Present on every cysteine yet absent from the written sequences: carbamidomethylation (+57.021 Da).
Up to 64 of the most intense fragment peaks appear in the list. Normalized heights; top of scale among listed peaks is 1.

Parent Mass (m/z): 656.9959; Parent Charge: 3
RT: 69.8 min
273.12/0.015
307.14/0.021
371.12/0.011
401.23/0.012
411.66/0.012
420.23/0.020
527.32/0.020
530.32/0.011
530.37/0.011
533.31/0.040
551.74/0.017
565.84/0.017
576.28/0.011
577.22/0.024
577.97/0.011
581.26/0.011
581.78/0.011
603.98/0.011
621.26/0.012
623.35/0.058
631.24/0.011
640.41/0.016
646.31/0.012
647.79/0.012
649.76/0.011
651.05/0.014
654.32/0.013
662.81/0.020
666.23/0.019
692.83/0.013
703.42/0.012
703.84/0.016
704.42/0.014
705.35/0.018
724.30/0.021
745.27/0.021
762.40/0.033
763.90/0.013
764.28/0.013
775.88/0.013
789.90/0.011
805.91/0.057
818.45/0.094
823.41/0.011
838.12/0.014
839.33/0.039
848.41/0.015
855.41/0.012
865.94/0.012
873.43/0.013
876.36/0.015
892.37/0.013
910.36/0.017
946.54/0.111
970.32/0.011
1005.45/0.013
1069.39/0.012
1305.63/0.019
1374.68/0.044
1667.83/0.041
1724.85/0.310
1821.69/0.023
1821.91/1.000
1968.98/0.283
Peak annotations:
y2: 307.14
y3: 420.23
y9 2+: 530.32
y4: 533.31
y10 2+: 565.84
b11 2+: 576.28
y11 2+: 623.35
y6: 703.42
b7: 724.30
y13 2+: 762.40
y14 2+: 805.91
y7: 818.45
b16-NH3 2+: 823.41
b8: 839.33
b9: 910.36
y8: 946.54
b10-H2O: 1005.45
y15: 1667.83
y16: 1724.85
y17: 1821.91
precursor: 1968.98
Sequences that fit: {"FPGGSYDDAIKDGILLCK": "99%"}
Molecular formula: C88H137N21O28S; Calculated monoisotopic mass: 1967.9663 Da; Error: -0.2 ppm; Intensity explained: 78%; Backbone bonds with an ion: 14 of 17; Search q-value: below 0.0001; Measured neutral mass: 1967.966 Da; Residues the ladder does not order: Y6-D7, G13-I14, C17-K18

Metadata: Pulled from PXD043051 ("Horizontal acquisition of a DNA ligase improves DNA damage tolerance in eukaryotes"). Sample source (organism): Adineta vaga. Recorded for this sample: material: whole animal soluble protein extract. Cleavage enzyme: trypsin. The instrument in this experiment was timsTOF Pro.